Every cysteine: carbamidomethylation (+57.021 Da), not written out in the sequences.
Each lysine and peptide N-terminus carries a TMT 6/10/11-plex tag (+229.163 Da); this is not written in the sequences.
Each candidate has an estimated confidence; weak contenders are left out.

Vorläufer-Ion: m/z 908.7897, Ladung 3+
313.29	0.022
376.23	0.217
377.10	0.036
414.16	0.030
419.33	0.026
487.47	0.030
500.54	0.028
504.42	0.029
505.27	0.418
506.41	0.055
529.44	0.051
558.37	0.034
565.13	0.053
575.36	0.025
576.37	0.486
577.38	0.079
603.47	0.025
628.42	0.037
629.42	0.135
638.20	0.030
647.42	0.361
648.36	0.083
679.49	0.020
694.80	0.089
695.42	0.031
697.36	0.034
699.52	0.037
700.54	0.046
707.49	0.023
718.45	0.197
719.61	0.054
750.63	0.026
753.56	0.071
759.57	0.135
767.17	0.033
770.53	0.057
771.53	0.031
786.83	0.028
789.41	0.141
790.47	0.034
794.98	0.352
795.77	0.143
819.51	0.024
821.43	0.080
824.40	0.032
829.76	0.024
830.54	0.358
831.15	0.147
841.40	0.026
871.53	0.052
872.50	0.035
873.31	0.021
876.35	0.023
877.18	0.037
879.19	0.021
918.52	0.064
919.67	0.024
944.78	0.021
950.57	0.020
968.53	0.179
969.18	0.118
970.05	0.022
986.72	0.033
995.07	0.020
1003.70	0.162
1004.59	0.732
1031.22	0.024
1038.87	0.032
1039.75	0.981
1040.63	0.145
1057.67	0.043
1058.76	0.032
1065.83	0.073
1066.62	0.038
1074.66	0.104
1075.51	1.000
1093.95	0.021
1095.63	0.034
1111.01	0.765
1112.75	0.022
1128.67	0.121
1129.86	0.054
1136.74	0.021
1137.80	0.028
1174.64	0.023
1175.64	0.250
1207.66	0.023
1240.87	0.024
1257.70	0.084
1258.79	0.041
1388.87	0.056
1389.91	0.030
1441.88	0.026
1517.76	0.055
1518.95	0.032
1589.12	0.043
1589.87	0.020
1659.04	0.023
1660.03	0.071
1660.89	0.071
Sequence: QAAQAATDAAEMEAAFEAAAAEK (high, 99%)
Elemental formula: C110[13C]8H188N28[15N]2O41S
Calculated monoisotopic mass: 2723.3478 Da
Precursor error: -0.2 ppm
Matched intensity: 59%
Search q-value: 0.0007
From protein: Uncharacterized protein (PCAL00307_LOCUS13655, A0A7S3ZYI3)
Protein positions: 485-507
Species: Pelagomonas calceolata
Observed mass: 2723.347 Da
Residues the ladder does not order: Q1-Q4
Peaks accounted for: y1 376.23; y1 isotope 377.10; y2 505.27; y2 isotope 506.41; y3-18 558.37; y3 576.37; y3 isotope 577.38; b4 628.42; b11^2 or y4-18 629.42; y4 647.42; y4 isotope 648.36; b12^2 694.80; b5 699.52; y5 718.45; y5 isotope 719.61; b13^2 759.57; b6 770.53; y6 789.41; y6 isotope 790.47; b14^2 794.98; b15-18^2 821.43; b15^2 830.54; b7 871.53; b7 isotope 872.50; y7 918.52; y7 isotope 919.67; b17^2 or b8-18 968.53; b8 986.72; b19^2 1039.75; b9 1057.67; b9 isotope 1058.76; b21^2 1111.01; b10 1128.67; b10 isotope 1129.86; y9 1136.74; y10 1207.66; b11 1257.70; b11 isotope 1258.79; b12 1388.87; b12 isotope 1389.91; b13 1517.76; b13 isotope 1518.95

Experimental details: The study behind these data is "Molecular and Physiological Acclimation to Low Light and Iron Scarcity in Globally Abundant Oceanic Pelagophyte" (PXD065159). Sample: Pelagomonas calceolata. Sample details: strain: CCMP1756; material: cells; medium: Aquil synthetic seawater; mixed conditions: iron replete, deplete and resupply at high and low light, day and night, plus pooled reference; fraction: 3. The proteins had been digested by trypsin. The mass spectrometer used was LTQ Orbitrap Velos, with CID as the fragmentation method. Fragment tolerance: 0.5 m/z.